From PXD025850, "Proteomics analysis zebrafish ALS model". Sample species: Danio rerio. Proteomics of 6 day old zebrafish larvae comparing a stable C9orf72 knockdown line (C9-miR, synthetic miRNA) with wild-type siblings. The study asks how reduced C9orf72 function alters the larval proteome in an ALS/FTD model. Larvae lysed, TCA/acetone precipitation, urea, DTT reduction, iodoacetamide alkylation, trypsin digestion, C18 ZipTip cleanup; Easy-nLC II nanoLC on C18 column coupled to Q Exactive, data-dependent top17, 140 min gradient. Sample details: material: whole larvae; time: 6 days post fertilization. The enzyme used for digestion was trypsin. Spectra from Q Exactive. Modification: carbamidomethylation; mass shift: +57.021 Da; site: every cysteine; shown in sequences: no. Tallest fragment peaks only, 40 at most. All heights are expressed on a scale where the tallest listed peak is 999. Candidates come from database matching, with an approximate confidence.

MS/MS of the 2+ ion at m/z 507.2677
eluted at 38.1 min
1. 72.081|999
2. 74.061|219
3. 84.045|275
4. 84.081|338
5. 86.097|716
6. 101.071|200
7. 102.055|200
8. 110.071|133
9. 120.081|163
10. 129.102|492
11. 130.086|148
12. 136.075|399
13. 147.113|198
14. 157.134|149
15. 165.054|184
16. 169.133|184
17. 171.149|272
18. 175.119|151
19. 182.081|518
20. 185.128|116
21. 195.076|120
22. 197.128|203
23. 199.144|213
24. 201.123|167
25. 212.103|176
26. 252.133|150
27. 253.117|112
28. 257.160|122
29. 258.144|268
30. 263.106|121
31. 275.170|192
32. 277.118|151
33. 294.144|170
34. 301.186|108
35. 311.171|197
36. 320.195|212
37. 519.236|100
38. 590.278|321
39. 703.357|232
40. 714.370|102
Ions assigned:
m/z 147.113: y1 +K
m/z 275.170: y2 +Q
m/z 519.236: y4 +ED
m/z 590.278: y5 +A
m/z 703.357: y6 +I
m/z 212.103: b2 +NP
m/z 311.171: b3 +V
m/z 129.102: y1-18
m/z 130.086: y1-17
m/z 257.160: y2-18
m/z 258.144: y2-17
m/z 195.076: b2-17
m/z 294.144: b3-17
m/z 157.134: int(IA-28)
m/z 169.133: int(PV-28)
m/z 185.128: int(IA)
m/z 197.128: int(PV)
m/z 72.081: V immonium
m/z 84.045: E-18 immonium
m/z 84.081: K-17 immonium
m/z 86.097: L/I immonium
m/z 101.071: Q immonium
m/z 102.055: E immonium
Interpretation: NPVIAEDQK
Estimated probability: 99%
Modifications: none | Molecular formula: C43H72N12O16 | Calculated mass: 1012.5189 Da | Explained intensity: 64% | Backbone bonds with an ion: 6 of 8 | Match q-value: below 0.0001 | Neutral mass: 1012.521 Da | Order taken from the database: N1-P2, E6-D7